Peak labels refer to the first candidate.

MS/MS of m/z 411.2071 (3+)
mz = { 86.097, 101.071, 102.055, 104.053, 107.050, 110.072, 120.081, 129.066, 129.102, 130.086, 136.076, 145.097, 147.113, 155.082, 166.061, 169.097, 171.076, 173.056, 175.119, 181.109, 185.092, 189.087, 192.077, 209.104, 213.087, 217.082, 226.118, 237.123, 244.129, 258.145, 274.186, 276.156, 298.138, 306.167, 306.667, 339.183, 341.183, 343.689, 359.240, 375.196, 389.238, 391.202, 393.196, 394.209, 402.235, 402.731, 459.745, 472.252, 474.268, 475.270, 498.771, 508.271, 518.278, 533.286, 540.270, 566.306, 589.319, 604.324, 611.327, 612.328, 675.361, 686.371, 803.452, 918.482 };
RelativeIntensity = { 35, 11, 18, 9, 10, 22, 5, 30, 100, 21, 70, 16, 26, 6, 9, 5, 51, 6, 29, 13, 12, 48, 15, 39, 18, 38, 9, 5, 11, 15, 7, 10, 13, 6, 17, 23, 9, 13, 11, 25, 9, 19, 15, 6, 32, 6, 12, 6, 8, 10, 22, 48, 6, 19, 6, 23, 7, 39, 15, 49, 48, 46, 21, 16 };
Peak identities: y1 +R 175.119, y2 +V 274.186, y4 +MQ 533.286, y5 +A 604.324, y6 +A 675.361, y7 +K 803.452, y7(2+) 402.235, y8 +D 918.482, y8(2+) 459.745, y9(2+) +P 508.271, y9(3+) 339.183, b2 +TD 217.082, a2 189.087, internal PDK 341.183, immonium Q 101.071, immonium M 104.053
Potential peptides:
- TDPDKAAMQVR, confident
Formula: C50H86N16O18S
Calculated monoisotopic mass: 1230.6027 Da
Precursor error: -2.6 ppm
Backbone bonds with an ion: 8 of 10
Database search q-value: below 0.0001
Protein match: Methionine--tRNA ligase (metG, A1B3P3)
Protein positions: 483-493
Taxon: Paracoccus denitrificans
Precursor neutral mass: 1230.599 Da
Residues whose order the peaks leave open: T1-D2, M8-Q9

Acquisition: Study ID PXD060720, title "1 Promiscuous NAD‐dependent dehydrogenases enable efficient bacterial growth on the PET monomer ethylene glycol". The sample comes from Paracoccus denitrificans SD1. Cell pellets lysed in detergent with heat and sonication, reduced (TCEP), alkylated (iodoacetamide), SP3 cleanup and tryptic digest, C18 desalting; nanoLC C18 reversed-phase, Orbitrap, data-independent acquisition. Sample conditions: material: cells. Digested with trypsin. Tandem mass spectra were obtained on Orbitrap Exploris 480 by means of HCD fragmentation.